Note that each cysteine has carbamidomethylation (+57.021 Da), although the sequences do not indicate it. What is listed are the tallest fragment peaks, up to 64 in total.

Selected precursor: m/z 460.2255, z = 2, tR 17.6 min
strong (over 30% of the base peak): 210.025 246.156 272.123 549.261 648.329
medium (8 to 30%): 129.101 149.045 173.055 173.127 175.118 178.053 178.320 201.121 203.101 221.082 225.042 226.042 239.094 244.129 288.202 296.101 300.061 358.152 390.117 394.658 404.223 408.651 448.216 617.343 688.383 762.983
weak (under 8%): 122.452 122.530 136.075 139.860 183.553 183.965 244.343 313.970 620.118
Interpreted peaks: {"175.118": "y1 +R", "246.156": "y2 +A", "448.216": "y4 +SD", "549.261": "y5 +T", "648.329": "y6 +V", "173.055": "b2 +DG", "272.123": "b3 +V", "244.129": "a3", "173.127": "internal VT-CO", "201.121": "internal VT"}
Proposed sequence: DGVVTSDAR
Estimated confidence: 99%
Other possibilities: nothing close
Modified residues: none
Residues whose order the peaks leave open: D1-G2, S6-D7

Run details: Cleaved with trypsin. The instrument was LTQ Orbitrap Elite, and the fragmentation method was HCD.